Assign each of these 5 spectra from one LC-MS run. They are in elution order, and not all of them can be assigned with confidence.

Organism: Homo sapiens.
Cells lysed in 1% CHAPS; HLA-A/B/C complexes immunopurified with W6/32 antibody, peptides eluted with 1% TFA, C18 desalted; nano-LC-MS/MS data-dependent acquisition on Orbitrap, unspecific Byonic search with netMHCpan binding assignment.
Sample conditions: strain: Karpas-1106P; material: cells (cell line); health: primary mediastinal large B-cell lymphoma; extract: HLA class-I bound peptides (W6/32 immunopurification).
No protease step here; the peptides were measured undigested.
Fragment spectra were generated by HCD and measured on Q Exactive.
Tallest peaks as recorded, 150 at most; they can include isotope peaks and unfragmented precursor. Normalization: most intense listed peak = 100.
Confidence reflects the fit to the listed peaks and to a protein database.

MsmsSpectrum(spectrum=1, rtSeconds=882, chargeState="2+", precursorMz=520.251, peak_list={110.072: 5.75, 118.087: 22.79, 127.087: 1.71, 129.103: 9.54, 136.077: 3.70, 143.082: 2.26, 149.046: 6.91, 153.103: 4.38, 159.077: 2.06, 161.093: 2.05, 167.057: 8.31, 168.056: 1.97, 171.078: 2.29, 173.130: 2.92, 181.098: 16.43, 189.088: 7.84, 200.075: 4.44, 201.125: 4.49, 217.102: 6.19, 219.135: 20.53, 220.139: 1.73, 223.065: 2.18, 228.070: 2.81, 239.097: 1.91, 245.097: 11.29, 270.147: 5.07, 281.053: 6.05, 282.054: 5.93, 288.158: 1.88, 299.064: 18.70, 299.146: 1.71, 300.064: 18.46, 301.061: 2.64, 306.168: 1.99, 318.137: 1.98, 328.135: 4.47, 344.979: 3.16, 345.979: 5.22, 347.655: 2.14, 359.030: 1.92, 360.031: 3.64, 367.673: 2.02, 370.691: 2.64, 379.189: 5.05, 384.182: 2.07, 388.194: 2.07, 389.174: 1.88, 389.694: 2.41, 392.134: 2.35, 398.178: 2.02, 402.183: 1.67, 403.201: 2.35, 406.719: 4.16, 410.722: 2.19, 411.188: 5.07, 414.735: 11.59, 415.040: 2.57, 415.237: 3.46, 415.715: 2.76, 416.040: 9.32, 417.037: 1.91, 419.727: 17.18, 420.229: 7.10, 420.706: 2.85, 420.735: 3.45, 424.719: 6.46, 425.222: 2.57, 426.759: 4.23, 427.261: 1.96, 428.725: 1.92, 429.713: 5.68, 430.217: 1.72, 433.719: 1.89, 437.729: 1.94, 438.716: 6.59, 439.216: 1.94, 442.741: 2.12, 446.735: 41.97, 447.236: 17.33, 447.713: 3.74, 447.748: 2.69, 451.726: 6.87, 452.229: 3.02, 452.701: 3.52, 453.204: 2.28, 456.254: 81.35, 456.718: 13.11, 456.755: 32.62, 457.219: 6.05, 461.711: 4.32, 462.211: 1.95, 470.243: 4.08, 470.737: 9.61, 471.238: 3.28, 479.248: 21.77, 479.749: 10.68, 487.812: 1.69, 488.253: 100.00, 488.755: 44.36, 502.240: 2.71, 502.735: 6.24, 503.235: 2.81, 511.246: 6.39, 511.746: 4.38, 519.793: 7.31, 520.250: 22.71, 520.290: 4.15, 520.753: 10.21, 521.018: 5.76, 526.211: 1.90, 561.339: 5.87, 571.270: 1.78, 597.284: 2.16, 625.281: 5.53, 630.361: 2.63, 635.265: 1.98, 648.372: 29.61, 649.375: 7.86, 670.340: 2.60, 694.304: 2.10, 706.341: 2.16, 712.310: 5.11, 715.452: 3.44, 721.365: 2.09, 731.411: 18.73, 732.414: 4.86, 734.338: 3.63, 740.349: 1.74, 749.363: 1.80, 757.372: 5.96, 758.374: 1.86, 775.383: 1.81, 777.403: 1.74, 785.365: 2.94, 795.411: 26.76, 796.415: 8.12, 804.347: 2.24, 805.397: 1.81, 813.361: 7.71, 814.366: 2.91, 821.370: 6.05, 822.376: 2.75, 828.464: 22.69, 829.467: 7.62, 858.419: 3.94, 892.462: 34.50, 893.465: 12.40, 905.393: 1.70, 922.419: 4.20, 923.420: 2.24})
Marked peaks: no assignments
Suggested sequence: no confident match

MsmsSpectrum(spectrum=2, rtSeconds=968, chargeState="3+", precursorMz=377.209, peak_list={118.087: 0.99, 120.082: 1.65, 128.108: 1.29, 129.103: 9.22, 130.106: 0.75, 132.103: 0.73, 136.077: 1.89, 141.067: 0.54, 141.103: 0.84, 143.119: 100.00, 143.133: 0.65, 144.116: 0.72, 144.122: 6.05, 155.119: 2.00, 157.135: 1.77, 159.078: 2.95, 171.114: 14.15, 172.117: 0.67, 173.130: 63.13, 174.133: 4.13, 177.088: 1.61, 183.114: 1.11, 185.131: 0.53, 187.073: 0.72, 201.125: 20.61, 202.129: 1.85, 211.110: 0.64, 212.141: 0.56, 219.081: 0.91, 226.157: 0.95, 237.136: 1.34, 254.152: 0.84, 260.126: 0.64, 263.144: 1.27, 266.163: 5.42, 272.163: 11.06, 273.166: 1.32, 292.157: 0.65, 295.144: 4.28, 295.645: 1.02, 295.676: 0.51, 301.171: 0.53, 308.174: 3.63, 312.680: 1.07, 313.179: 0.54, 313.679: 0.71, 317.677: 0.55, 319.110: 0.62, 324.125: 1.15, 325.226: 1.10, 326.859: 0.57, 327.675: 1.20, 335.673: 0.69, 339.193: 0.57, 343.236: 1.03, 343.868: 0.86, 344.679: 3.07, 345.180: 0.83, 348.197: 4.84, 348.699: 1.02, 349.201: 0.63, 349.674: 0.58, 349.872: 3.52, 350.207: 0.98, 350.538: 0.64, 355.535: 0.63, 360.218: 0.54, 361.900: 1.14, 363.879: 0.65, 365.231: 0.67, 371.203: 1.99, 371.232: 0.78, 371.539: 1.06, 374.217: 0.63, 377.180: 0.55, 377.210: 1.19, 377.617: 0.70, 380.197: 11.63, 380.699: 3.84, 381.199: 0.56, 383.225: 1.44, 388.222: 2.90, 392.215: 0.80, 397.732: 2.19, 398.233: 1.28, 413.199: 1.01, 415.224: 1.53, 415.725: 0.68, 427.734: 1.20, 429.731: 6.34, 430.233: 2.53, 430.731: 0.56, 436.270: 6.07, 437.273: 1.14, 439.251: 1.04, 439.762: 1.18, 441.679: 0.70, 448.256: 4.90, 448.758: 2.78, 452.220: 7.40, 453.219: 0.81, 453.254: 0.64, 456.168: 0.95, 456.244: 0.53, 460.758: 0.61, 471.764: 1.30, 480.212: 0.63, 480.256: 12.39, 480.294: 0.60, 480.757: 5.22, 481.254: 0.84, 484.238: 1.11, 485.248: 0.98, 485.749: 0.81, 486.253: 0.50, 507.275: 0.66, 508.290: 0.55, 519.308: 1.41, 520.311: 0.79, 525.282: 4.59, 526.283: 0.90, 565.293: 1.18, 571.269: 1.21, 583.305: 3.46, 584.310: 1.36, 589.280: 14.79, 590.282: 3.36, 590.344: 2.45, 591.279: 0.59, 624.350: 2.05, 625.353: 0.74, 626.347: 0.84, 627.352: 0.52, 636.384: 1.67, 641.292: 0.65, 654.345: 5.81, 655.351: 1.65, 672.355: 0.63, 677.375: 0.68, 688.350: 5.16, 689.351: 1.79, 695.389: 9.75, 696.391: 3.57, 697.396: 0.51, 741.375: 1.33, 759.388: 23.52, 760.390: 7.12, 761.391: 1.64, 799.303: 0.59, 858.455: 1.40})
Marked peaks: 177.09 y2, 324.13 y3, 452.22 y4, 589.28 y5, 295.14 y5 2+, 688.35 y6, 344.68 y6 2+, 759.39 y7, 380.20 y7 2+, 858.46 y8, 429.73 y8 2+, 480.26 y9 2+, 171.11 b2, 272.16 b3, 371.23 b4, 159.08 y2-H2O, 260.13 y3-CH4SO, 388.22 y4-CH4SO, 525.28 y5-CH4SO, 571.27 y5-H2O, 263.14 y5-CH4SO 2+, 624.35 y6-CH4SO, 312.68 y6-CH4SO 2+, 335.67 y6-H2O 2+, 695.39 y7-CH4SO, 741.38 y7-H2O, 348.20 y7-CH4SO 2+, 397.73 y8-CH4SO 2+, 448.26 y9-CH4SO 2+, 254.15 b3-H2O, 143.12 a2, 343.24 a4, 371.20 precursor-H2O 3+, 377.21 precursor 3+, 173.13 int TV-CO, 183.11 int TV-H2O, 201.13 int TV, 219.08 int M[Oxidation]A, 237.14 int VH, 266.16 int HK, 308.17 int AVH, 365.23 int VHK, 413.20 int HKM[Oxidation], 436.27 int AVHK, 484.24 int HKM[Oxidation]A, 144.12 a2 iso1, 172.12 b2 iso1, 174.13 int TV-CO iso1, 202.13 int TV iso1, 273.17 b3 iso1, 295.65 y5 2+ iso1, 313.18 y6-CH4SO 2+ iso1, 345.18 y6 2+ iso1, 348.70 y7-CH4SO 2+ iso1, 349.20 y7-CH4SO 2+ iso2, 371.54 precursor-H2O 3+ iso1, 380.70 y7 2+ iso1, 381.20 y7 2+ iso2, 398.23 y8-CH4SO 2+ iso1, 430.23 y8 2+ iso1, 430.73 y8 2+ iso2, 437.27 int AVHK iso1, 448.76 y9-CH4SO 2+ iso1, 453.22 y4 iso1, 480.76 y9 2+ iso1, 481.25 y9 2+ iso2, 526.28 y5-CH4SO iso1, 590.28 y5 iso1, 625.35 y6-CH4SO iso1, 689.35 y6 iso1, 696.39 y7-CH4SO iso1, 697.40 y7-CH4SO iso2, 760.39 y7 iso1, 761.39 y7 iso2
Suggested sequence: GITVAVHKM[Oxidation]AS
Posterior probability: 99%
Lower-ranked matches: none close
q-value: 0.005
Source protein: Ragulator complex protein LAMTOR5 (LAMTOR5, O43504)
Taxon: Homo sapiens

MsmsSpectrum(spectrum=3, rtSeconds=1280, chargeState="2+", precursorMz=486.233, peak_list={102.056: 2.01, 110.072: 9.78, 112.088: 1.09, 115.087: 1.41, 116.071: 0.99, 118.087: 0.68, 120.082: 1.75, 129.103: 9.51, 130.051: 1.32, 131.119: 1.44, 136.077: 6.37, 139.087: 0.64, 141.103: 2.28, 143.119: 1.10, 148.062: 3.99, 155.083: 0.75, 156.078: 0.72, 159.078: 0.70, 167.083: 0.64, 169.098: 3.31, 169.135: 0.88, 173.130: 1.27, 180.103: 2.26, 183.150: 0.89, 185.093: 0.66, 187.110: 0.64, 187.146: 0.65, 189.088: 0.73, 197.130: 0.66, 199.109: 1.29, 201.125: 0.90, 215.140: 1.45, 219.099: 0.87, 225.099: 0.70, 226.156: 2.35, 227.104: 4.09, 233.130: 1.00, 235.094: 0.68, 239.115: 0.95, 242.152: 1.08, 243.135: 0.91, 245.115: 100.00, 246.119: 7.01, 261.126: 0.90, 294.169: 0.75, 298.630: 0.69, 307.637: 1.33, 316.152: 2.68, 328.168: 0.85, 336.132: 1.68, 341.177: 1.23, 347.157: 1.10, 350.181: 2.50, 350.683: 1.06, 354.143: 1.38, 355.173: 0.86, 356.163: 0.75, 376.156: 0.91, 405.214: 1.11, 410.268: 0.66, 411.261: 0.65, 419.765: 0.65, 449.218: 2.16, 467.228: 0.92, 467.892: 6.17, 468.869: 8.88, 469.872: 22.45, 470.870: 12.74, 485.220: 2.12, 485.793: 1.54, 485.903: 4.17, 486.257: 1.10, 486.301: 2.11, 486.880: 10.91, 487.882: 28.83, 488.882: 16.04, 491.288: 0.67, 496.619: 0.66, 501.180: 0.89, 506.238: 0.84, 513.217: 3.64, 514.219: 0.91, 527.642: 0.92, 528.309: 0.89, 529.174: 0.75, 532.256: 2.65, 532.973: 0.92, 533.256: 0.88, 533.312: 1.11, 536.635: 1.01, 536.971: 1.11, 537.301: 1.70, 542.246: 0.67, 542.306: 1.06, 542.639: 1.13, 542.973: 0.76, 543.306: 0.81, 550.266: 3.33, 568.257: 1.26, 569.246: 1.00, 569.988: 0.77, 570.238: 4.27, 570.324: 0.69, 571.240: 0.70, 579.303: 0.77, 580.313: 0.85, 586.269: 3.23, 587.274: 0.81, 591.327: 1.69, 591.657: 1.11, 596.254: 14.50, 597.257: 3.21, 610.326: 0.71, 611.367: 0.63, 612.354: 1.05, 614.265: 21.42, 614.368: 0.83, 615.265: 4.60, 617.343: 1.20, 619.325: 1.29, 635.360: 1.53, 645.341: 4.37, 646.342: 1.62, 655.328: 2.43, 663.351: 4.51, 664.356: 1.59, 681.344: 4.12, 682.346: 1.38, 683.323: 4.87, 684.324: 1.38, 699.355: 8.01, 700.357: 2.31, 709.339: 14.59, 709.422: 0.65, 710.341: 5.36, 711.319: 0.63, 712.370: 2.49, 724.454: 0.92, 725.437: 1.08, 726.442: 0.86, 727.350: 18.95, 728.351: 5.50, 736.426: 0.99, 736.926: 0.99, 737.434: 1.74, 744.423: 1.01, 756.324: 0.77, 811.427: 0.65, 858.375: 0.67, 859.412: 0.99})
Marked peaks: 148.06 y1, 245.12 y2, 858.38 y7, 261.13 b2, 376.16 b3, 513.22 b4, 614.27 b5, 307.64 b5 2+, 727.35 b6, 130.05 y1-H2O, 227.10 y2-H2O, 197.13 b2-CH4SO, 449.22 b4-CH4SO, 550.27 b5-CH4SO, 596.25 b5-H2O, 298.63 b5-H2O 2+, 663.35 b6-CH4SO, 709.34 b6-H2O, 355.17 b6-H2O 2+, 485.22 a4, 586.27 a5, 699.36 a6, 187.15 int TI-CO, 215.14 int TI, 239.12 int HT, 336.13 int DHT-H2O, 354.14 int DHT, 467.23 int DHTI, 501.18 int M[Oxidation]DHT, 102.06 imm E, 110.07 imm H, 246.12 y2 iso1, 514.22 b4 iso1, 587.27 a5 iso1, 597.26 b5-H2O iso1, 615.27 b5 iso1, 664.36 b6-CH4SO iso1, 700.36 a6 iso1, 710.34 b6-H2O iso1, 728.35 b6 iso1
Suggested sequence: LM[Oxidation]DHTIPE
Posterior probability: 80%
Lower-ranked matches: none close

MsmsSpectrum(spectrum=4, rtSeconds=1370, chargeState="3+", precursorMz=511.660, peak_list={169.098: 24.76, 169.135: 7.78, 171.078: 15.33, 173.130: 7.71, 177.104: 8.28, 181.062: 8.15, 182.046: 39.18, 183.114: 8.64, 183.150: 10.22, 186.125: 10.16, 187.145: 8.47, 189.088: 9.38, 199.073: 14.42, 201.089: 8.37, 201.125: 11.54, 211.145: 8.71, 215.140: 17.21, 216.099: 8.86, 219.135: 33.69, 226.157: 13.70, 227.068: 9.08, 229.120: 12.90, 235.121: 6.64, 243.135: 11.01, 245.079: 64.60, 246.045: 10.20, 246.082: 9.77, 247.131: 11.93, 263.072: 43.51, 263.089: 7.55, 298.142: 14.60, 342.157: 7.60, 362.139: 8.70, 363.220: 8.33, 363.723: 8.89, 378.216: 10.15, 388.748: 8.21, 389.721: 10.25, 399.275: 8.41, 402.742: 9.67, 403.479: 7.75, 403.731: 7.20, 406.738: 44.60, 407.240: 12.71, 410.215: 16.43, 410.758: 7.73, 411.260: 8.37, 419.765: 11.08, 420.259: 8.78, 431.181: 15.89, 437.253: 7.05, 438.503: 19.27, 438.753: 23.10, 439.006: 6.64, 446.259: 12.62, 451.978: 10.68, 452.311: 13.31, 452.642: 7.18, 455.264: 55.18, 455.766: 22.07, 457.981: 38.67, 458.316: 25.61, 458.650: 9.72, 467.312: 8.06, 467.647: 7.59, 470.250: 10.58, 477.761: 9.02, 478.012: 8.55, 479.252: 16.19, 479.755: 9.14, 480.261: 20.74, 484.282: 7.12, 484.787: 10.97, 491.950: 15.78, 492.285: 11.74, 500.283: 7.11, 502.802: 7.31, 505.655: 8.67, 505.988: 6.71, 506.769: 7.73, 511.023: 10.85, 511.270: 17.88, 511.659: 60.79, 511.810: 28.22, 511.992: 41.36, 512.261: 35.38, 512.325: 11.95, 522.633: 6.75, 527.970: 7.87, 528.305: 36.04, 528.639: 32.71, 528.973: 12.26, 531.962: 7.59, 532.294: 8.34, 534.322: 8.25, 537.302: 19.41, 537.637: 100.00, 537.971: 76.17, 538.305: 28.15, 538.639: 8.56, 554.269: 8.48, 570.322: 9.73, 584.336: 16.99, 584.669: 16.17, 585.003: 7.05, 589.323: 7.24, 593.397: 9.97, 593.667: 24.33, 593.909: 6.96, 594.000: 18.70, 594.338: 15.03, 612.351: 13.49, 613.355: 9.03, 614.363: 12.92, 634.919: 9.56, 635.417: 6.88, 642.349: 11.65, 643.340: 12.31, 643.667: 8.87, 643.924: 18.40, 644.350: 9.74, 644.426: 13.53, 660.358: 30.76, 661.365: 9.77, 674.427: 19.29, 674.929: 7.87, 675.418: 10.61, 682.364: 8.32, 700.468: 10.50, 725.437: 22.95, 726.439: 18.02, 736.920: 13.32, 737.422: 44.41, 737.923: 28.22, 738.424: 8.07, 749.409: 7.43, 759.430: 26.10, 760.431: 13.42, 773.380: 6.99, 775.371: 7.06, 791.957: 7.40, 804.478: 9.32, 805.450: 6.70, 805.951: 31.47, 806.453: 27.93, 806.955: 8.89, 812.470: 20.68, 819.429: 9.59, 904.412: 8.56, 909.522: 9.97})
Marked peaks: 247.13 y2, 674.43 y11 2+, 186.13 b2, 399.28 b7 2+, 593.40 b10 2+, 643.92 b11 2+, 700.47 b12 2+, 229.12 y2-H2O, 169.10 b2-NH3, 634.92 b11-H2O 2+, 505.66 precursor-H2O 3+, 511.66 precursor 3+, 505.99 precursor-H2O 3+ iso1, 511.99 precursor 3+ iso1, 512.33 precursor 3+ iso2, 635.42 b11-H2O 2+ iso1, 644.43 b11 2+ iso1, 674.93 y11 2+ iso1
Suggested sequence: GKKKKQVLKFTLD
Posterior probability: 45%
Lower-ranked matches: none close

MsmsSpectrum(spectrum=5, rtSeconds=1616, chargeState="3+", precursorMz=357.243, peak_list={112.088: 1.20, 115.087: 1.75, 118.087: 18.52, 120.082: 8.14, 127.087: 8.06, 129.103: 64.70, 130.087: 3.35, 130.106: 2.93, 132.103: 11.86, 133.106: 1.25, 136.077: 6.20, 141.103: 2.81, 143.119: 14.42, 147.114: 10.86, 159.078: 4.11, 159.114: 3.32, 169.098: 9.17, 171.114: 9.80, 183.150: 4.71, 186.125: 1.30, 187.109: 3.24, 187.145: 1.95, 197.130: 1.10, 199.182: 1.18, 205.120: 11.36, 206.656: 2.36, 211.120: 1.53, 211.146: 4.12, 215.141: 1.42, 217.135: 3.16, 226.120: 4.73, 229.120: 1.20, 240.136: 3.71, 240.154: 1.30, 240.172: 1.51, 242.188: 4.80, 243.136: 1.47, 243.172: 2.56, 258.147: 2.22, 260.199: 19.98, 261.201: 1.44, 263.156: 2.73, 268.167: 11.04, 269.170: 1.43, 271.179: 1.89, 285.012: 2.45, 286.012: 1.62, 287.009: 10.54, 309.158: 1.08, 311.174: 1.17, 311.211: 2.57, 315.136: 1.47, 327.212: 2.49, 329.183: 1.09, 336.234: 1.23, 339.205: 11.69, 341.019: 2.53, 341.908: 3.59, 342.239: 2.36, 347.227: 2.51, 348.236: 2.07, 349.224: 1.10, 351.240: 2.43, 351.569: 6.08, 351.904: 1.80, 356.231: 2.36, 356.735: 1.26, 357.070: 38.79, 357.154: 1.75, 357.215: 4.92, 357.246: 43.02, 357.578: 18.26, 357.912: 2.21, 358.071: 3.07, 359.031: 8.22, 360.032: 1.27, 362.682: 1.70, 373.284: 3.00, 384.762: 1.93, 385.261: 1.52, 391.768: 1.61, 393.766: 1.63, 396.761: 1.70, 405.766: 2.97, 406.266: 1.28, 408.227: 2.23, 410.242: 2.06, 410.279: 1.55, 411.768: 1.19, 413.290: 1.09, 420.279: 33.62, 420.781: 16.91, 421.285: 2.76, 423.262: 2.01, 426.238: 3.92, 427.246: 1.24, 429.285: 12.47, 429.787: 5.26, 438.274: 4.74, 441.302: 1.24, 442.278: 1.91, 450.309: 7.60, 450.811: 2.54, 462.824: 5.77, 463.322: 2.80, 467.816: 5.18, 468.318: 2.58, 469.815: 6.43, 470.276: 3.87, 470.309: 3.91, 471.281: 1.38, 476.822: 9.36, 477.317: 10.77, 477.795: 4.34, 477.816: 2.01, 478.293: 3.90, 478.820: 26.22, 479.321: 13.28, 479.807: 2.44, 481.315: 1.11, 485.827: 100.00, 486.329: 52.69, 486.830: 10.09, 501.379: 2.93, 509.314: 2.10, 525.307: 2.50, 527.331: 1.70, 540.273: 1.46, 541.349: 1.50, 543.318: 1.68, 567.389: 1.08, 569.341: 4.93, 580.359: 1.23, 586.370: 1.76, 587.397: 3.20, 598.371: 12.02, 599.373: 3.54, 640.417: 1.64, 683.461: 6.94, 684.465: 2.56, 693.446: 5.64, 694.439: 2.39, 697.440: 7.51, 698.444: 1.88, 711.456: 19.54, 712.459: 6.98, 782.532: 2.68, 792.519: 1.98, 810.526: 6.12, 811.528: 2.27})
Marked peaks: 132.10 y1, 260.20 y2, 373.28 y3, 187.15 y3 2+, 501.38 y4, 450.31 y7 2+, 485.83 y8 2+, 171.11 b2, 327.21 b3, 569.34 b5, 697.44 b6, 349.22 b6 2+, 810.53 b7, 405.77 b7 2+, 469.82 b8 2+, 242.19 y2-H2O, 243.17 y2-NH3, 441.30 y7-H2O 2+, 476.82 y8-H2O 2+, 477.32 y8-NH3 2+, 792.52 b7-H2O, 396.76 b7-H2O 2+, 143.12 a2, 541.35 a5, 782.53 a7, 351.24 precursor-H2O 3+, 351.57 precursor-NH3 3+, 357.25 precursor 3+, 470.28 int ARLE, 527.33 int RLEK, 112.09 imm R-NH3, 133.11 y1 iso1, 261.20 y2 iso1, 351.90 precursor-NH3 3+ iso1, 357.58 precursor 3+ iso1, 357.91 precursor 3+ iso2, 406.27 b7 2+ iso1, 450.81 y7 2+ iso1, 471.28 int ARLE iso1, 477.82 y8-NH3 2+ iso1, 486.33 y8 2+ iso1, 486.83 y8 2+ iso2, 698.44 b6 iso1, 811.53 b7 iso1
Suggested sequence: VARLEKIKI
Posterior probability: 95%
Lower-ranked matches: none close
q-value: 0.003
Source protein: Vacuolar ATPase assembly protein VMA12 (VMA12, Q8N511)
Taxon: Homo sapiens